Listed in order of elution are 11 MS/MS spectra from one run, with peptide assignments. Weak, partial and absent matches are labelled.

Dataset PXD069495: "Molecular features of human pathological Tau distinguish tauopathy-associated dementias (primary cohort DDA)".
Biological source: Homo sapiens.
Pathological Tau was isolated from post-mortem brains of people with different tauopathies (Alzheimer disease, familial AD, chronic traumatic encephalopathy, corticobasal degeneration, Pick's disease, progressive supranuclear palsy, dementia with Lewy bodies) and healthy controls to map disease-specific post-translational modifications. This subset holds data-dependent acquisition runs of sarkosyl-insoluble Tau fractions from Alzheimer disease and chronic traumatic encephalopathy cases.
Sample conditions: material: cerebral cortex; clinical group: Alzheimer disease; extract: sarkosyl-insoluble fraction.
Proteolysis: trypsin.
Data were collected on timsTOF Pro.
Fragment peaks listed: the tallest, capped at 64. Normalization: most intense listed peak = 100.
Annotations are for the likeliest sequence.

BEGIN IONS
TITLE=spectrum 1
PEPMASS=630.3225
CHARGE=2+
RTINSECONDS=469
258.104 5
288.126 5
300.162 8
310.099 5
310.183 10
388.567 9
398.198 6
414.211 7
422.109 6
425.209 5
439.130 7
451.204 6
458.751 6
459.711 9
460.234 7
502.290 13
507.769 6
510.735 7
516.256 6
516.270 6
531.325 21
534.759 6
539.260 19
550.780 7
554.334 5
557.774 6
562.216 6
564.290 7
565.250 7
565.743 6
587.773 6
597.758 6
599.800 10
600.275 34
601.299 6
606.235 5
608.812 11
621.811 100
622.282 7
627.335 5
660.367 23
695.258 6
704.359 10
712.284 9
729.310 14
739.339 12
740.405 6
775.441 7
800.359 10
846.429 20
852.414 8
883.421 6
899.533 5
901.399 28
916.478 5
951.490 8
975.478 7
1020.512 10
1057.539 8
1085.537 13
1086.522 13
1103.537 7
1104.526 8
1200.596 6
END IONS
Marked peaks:
414.211 b3
451.204 b8^2+
531.325 y5
534.759 b10-NH3^2+
600.275 b5
621.811 precursor-NH3^2+
660.367 y6
712.284 b6-NH3
729.310 b6
800.359 b7
846.429 y8
901.399 b8
975.478 y9
1085.537 b10
1086.522 y10-NH3
1103.537 y10
Matches:
#1 RQEADEATLAR (prob. 0.99)
Mods: none | Protein: Glial fibrillary acidic protein (GFAP, P14136) | Species: Homo sapiens

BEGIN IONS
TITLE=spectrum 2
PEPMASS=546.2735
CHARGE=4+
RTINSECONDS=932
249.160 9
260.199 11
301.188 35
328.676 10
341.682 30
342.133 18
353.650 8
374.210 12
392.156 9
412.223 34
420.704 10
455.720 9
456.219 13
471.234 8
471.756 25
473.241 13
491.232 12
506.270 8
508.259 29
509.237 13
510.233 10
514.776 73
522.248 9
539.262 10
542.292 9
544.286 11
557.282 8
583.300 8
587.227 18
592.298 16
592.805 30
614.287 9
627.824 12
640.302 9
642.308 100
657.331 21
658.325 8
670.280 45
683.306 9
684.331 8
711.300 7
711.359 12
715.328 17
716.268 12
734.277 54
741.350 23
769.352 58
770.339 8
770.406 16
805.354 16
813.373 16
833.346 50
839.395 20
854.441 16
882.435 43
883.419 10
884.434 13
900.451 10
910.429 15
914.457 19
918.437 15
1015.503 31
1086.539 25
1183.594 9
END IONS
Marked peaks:
301.188 y3
412.223 y4-H2O
420.704 y8-NH3^2+
455.720 b10-H2O^2+
473.241 b5
491.232 b11-H2O^2+
508.259 y10^2+
542.292 PATGSK internal
583.300 y12-H2O^2+
592.298 y12^2+
627.824 y13^2+
640.302 b7-NH3
642.308 y6
657.331 b7
770.406 y7
839.395 b9-H2O
910.429 b10-H2O
914.457 y9
1015.503 y10
1086.539 y11
1183.594 y12
Matches:
#1 KGEGTT[-18.0106]TAEAAPATGSKPDEPGK (prob. 0.15)
#2 KGEGTTT[-18.0106]AEAAPATGSKPDEPGK (prob. 0.15)

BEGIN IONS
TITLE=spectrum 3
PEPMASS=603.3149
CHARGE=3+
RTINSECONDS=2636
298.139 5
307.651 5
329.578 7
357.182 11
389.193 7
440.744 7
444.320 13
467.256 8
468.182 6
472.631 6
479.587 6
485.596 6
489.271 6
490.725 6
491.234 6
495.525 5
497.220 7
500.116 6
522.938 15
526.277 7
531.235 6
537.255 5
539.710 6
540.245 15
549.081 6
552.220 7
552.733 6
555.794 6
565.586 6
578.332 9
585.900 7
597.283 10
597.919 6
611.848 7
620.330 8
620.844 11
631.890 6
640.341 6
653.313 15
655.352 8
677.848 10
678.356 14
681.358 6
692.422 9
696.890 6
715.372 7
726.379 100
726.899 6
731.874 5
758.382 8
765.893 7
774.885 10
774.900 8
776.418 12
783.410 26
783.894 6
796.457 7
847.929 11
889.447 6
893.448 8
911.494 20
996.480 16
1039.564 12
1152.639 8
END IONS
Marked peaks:
357.182 b3
444.320 y4
468.182 DQSH internal
552.220 b5-NH3
620.330 y11^2+
677.848 y12^2+
678.356 y12^2+ M+1
726.379 y13^2+
774.885 y14-NH3^2+
783.410 y14^2+
796.457 y7
847.929 y15^2+
911.494 y8
1039.564 y9
1152.639 y10
Matches:
#1 IENPN[+0.9840]SLQDQSHALLK (prob. 0.95)
Mods: deamidation on N5 | Protein: Ankyrin-2 (ANK2, Q01484) | Species: Homo sapiens

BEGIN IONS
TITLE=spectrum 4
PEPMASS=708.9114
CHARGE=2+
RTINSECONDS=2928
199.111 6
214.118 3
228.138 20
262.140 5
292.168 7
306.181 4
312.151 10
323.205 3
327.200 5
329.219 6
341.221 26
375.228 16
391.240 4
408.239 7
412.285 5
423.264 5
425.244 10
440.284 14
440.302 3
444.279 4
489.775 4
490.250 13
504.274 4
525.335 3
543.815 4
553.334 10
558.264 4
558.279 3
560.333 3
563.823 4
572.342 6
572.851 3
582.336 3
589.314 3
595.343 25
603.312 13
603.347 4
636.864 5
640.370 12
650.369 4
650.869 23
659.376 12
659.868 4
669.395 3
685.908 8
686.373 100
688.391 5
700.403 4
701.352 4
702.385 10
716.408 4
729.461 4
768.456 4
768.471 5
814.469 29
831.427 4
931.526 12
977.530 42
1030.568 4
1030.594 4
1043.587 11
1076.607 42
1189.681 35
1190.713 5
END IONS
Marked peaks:
228.138 b2
262.140 y2
292.168 YK internal
323.205 b3-H2O
341.221 b3
375.228 y3
423.264 b4-NH3
425.244 PVDL internal
440.284 b4
490.250 y4
589.314 y5
595.343 y10^2+
603.347 b5
650.369 y11-H2O^2+
650.869 y11-NH3^2+
659.376 y11^2+
686.373 y6
700.403 precursor-NH3^2+
814.469 y7
977.530 y8
1076.607 y9
1189.681 y10
Matches:
#1 VQIVYKPVDLS[+27.9949]K (prob. 0.90)
Mods: formylation on S11 | Protein: Microtubule-associated protein tau (MAPT, P10636) | Species: Homo sapiens

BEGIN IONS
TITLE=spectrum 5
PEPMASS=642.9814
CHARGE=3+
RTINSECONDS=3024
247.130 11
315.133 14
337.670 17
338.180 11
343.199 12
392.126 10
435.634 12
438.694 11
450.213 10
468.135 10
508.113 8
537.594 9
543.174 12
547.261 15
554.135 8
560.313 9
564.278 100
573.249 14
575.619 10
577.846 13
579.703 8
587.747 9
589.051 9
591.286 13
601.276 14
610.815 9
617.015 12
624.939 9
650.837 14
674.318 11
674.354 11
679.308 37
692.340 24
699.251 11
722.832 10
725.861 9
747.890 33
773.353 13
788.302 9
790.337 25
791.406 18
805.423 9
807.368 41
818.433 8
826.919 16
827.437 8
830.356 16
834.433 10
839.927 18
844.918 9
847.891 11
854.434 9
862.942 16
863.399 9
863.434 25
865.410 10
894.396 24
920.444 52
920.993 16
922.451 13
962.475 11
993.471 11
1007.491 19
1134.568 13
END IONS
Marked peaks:
338.180 y2
438.694 b8-H2O^2+
547.261 y4-NH3
564.278 y4
591.286 PN[+0.9840]QHL internal
679.308 y5
692.340 PN[+0.9840]QHLT internal
747.890 y12-H2O^2+
790.337 y6-NH3
807.368 y6
854.434 y14-NH3^2+
862.942 y14^2+
894.396 b8
920.444 y7
1007.491 b9
1134.568 y9
Matches:
#1 SDPN[+0.9840]QHLTIIQDPEYR (prob. 0.70)
#2 SDPNQ[+0.9840]HLTIIQDPEYR (prob. 0.20)
Protein: Glycogen debranching enzyme (AGL, P35573) | Species: Homo sapiens

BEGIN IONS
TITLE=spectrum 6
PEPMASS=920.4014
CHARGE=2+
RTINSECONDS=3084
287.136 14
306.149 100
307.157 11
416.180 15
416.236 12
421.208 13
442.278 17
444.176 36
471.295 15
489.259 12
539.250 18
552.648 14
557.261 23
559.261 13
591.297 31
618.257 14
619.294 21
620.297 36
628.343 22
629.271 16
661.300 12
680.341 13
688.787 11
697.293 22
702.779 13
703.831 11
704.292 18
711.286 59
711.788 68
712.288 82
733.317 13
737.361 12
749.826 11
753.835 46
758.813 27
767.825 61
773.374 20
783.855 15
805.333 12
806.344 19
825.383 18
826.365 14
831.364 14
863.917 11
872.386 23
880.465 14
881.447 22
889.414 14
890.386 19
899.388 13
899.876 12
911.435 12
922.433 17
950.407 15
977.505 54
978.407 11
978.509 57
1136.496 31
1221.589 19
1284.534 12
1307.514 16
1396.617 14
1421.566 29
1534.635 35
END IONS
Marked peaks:
287.136 a3
306.149 y2
444.176 b4
539.250 b5-H2O
557.261 b5
702.779 b12-NH3^2+
704.292 b6
711.286 b12^2+
711.788 b12^2+ M+1
712.288 b12^2+ M+2
758.813 b13-H2O^2+
767.825 b13^2+
805.333 b7
872.386 y7
950.407 b8-H2O
1136.496 y9
1307.514 b11
1396.617 y11
1421.566 b12
1534.635 b13
Matches:
#1 ADQELM[+15.9949]TYSHDNIIC[+71.0371] (prob. 0.99)
Mods: oxidation on M6 and propionamide on C15 | Protein: Guanine nucleotide-binding protein G(I)/G(S)/G(T) subunit beta-1 (GNB1, P62873) | Species: Homo sapiens

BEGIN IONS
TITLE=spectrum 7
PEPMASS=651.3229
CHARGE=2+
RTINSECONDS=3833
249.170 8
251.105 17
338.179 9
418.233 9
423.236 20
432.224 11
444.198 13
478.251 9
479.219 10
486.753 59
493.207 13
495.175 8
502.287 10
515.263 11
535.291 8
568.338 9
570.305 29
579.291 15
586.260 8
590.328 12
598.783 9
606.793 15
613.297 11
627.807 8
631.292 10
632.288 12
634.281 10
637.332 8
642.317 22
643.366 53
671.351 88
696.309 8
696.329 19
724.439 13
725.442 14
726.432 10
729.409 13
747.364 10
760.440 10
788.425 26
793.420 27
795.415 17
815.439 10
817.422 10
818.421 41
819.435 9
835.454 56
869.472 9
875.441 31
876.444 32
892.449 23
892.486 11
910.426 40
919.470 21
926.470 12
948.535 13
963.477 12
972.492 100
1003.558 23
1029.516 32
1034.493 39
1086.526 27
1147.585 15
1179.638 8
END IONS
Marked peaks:
423.236 y3
486.753 y8^2+
515.263 y9^2+
570.305 y4
606.793 y12-H2O^2+
642.317 precursor-H2O^2+
671.351 y5
818.421 y6
875.441 y7
876.444 y7 M+1
972.492 y8
1029.516 y9
Matches:
#1 AGSGGPGFTFTFR (prob. 0.99)
Mods: none | Protein: DnaJ homolog subfamily B member 2 (DNAJB2, P25686) | Species: Homo sapiens

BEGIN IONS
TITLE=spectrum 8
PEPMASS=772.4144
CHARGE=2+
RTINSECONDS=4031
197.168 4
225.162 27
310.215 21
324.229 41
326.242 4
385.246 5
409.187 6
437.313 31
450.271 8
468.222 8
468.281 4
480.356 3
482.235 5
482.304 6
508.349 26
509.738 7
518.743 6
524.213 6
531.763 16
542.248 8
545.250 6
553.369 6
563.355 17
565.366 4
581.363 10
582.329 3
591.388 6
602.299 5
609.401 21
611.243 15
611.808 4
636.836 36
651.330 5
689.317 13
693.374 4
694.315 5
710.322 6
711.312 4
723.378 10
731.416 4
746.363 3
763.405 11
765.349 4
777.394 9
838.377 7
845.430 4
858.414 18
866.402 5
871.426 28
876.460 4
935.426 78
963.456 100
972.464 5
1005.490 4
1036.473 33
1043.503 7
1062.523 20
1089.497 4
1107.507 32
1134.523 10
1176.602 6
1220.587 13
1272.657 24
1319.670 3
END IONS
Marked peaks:
310.215 PIV internal
324.229 IPI internal
482.235 y8^2+
482.304 b5
531.763 y9^2+
553.369 a6
563.355 b6-H2O
581.363 b6
636.836 y11^2+
693.374 y12^2+
694.315 y5
763.405 precursor-H2O^2+
765.349 y6
866.402 y7
963.456 y8
1062.523 y9
1272.657 y11
Matches:
#1 GTIPIVPTAEFQDR (prob. 0.99)
Mods: none | Protein: Glutamate dehydrogenase 1, mitochondrial (GLUD1, P00367) | Species: Homo sapiens

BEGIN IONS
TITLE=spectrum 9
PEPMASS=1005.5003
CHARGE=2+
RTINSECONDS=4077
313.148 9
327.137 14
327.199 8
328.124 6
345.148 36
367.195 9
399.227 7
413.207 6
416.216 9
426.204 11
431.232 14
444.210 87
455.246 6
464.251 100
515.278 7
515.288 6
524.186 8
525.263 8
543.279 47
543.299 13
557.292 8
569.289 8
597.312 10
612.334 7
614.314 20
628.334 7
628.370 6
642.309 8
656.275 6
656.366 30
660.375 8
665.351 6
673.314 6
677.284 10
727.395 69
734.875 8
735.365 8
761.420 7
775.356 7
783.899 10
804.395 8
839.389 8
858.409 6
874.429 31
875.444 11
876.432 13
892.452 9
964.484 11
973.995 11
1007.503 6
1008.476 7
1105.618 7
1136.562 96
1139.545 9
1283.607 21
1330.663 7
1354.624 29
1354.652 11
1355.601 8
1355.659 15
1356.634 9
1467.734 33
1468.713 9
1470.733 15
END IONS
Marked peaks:
367.195 y3
416.216 a4
426.204 b4-H2O
431.232 VLAM[+15.9949] internal
444.210 b4
464.251 y4
525.263 b5-H2O
543.279 b5
628.370 a6
642.309 y11^2+
656.366 b6
660.375 y6
727.395 b7
761.420 y7
783.899 y14^2+
874.429 b8
876.432 y8
1136.562 y10
1283.607 y11
1354.624 y12
1467.734 y13
Matches:
#1 DTQVVLAM[+15.9949]PYDTPVPGYK (prob. 0.99)
Mods: oxidation on M8 | Protein: Glycogen phosphorylase, brain form (PYGB, P11216) | Species: Homo sapiens

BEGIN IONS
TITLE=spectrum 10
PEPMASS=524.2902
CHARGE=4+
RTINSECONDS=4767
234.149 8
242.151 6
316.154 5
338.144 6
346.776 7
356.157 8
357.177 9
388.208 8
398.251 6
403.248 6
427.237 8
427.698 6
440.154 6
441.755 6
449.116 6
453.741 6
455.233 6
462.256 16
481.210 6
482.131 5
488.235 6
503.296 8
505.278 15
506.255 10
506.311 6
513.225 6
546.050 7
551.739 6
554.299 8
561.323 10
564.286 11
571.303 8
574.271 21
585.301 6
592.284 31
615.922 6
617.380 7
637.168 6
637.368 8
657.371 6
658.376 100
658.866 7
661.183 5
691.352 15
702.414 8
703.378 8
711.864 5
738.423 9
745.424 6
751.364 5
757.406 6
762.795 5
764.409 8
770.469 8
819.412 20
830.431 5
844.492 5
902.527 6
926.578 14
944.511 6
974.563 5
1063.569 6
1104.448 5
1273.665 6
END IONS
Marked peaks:
356.157 PGGGS internal
441.755 y7-H2O^2+
462.256 y4
505.278 VYK[+114.0429] internal
561.323 y5
564.286 a7
574.271 b7-H2O
592.284 b7
658.376 y6
691.352 b8
819.412 b9
1063.569 y8
Matches:
#1 HVPGGGSVQIVYK[+114.0429]PVDLSK (prob. 0.40)

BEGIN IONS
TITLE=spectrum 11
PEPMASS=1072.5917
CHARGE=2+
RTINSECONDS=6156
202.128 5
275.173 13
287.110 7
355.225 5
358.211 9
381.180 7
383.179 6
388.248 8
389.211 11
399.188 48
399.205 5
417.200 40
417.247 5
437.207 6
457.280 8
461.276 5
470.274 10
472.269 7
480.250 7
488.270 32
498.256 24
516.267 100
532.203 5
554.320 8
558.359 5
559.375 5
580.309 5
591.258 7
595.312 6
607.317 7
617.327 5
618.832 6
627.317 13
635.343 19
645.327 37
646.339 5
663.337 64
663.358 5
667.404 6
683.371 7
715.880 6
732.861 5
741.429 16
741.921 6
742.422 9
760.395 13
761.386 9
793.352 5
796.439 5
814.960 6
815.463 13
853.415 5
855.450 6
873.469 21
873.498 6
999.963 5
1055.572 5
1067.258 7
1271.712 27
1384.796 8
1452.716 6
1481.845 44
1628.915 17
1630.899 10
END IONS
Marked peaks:
275.173 y3
358.211 FPL internal
399.188 b4-H2O
417.200 b4
457.280 IVFP internal
461.276 TIVF internal
488.270 a5
498.256 b5-H2O
516.267 b5
558.359 y6
635.343 a6
645.327 b6-H2O
663.337 b6
741.429 y14^2+
760.395 b7
814.960 y15^2+
855.450 b8-H2O
873.469 b8
1271.712 y12
1384.796 y13
1481.845 y14
1628.915 y15
Matches:
#1 N[+0.9840]STIVFPLPIDM[+15.9949]LQGIIGAK (prob. 0.85)
Mods: deamidation on N1 and oxidation on M12 | Protein: Stomatin (STOM, P27105) | Species: Homo sapiens